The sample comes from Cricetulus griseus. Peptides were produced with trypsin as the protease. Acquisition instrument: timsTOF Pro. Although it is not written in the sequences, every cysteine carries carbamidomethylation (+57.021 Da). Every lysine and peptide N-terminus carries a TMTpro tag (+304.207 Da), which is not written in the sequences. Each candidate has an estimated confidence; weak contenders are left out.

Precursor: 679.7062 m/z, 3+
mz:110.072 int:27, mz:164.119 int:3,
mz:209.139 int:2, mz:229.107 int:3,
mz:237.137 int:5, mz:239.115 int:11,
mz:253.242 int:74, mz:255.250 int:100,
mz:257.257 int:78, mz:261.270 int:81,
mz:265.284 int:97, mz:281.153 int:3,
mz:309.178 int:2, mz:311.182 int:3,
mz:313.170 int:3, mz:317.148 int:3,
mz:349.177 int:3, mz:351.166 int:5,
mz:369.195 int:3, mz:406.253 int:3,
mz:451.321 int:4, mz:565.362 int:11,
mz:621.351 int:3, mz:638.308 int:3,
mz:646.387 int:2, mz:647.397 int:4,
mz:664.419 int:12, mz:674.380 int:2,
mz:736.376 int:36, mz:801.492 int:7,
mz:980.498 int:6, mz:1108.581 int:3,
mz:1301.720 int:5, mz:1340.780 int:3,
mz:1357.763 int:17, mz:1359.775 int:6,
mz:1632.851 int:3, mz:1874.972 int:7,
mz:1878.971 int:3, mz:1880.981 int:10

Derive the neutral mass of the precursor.
Mass (neutral) 2036.097 Da, computed as (m/z − 1.00728) × 3.

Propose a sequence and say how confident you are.
TSQDPFQQHVNK
ID confidence: almost certain, 99%

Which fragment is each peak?
736.376 → b4
110.072 → immonium H
664.419 → y3
565.362 → y2
801.492 → y4
980.498 → b6
1301.720 → y8
451.321 → y1
647.397 → y3-NH3
621.351 → b3
1108.581 → b7